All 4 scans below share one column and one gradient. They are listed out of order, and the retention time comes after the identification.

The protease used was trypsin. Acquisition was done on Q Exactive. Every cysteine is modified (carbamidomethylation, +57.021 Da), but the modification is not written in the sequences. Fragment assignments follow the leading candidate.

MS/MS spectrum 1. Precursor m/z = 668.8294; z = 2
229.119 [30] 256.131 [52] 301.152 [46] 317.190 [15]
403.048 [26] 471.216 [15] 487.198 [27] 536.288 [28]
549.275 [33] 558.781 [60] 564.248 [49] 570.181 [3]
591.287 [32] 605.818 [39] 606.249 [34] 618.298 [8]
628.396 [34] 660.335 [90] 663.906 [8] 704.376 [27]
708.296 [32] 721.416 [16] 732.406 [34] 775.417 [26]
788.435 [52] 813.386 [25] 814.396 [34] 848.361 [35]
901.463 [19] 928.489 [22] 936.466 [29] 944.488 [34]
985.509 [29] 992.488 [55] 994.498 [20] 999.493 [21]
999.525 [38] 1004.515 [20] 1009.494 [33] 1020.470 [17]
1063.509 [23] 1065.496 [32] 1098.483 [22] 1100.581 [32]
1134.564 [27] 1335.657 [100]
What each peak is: 317.190: y3, 788.435: y8, 992.488: y10, 1063.509: y11, 1134.564: y12, 618.298: y13++, 606.249: b7, 1020.470: b11, 999.525: y11-CH4SO, 558.781: y12-H2O++, 256.131: b3-H2O, 301.152: int. TAAG
Putative peptide: TTAAGM[Oxidation]GTELAAAR (prob. 99%)
Eluted at 14.2 min

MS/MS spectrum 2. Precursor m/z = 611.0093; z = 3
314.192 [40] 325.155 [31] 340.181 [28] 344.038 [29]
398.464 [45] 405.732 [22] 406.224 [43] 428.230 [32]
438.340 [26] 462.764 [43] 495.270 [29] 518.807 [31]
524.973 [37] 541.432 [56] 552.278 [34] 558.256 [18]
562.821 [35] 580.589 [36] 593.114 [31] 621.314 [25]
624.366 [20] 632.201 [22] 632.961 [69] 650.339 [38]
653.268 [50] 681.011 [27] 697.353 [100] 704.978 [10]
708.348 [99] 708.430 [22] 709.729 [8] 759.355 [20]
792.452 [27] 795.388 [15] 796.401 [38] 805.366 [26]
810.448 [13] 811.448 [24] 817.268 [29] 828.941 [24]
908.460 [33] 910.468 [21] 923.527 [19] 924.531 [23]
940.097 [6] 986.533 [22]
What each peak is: 621.314: y5, 708.348: y6, 795.388: y7, 908.460: y8, 428.230: b4, 697.353: b7, 810.448: b8, 405.732: b8++, 923.527: b9, 518.807: b10++, 828.941: b16++, 340.181: b7-H2O++, 792.452: b8-H2O
Putative peptide: NKANPTALLLSSAMMLR (prob. 90%)
Eluted at 73.1 min

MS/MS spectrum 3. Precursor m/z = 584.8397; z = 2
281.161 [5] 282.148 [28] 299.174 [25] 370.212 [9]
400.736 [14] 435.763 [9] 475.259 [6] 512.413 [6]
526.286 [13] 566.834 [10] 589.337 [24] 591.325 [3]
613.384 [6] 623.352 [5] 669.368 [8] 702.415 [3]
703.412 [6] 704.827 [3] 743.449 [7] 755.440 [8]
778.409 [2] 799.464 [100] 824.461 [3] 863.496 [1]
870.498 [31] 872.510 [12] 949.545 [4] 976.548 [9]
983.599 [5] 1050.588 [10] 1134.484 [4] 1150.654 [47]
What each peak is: 589.337: y5, 702.415: y6, 799.464: y7, 870.498: y8, 435.763: y8++, 983.599: y9, 299.174: b3, 370.212: b4, 281.161: b3-H2O, 282.148: b3-NH3, 778.409: b8-H2O, 976.548: b10-H2O
Putative peptide: QGLAPLTDVVR (prob. 99%)
Eluted at 49.0 min

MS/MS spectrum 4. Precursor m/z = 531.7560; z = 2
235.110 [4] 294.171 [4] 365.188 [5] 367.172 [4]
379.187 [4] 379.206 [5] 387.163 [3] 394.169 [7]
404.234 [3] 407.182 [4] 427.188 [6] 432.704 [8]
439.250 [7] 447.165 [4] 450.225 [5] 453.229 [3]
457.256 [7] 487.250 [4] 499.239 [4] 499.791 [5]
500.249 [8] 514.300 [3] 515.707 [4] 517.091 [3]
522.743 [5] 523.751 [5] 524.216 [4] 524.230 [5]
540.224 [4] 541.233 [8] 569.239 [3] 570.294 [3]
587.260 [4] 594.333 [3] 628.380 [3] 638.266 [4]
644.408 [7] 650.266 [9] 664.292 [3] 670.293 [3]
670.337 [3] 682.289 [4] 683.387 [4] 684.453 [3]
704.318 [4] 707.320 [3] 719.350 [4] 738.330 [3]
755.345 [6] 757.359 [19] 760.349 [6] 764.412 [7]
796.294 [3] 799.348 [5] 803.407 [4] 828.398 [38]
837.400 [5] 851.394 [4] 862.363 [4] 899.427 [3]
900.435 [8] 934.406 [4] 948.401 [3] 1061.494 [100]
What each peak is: 404.234: y3, 670.337: y5, 757.359: y6, 379.187: y6++, 828.398: y7, 899.427: y8, 450.225: y8++, 235.110: b2, 522.743: prec-H2O++
Putative peptide: YAASHEWAK (prob. 95%)
Eluted at 11.5 min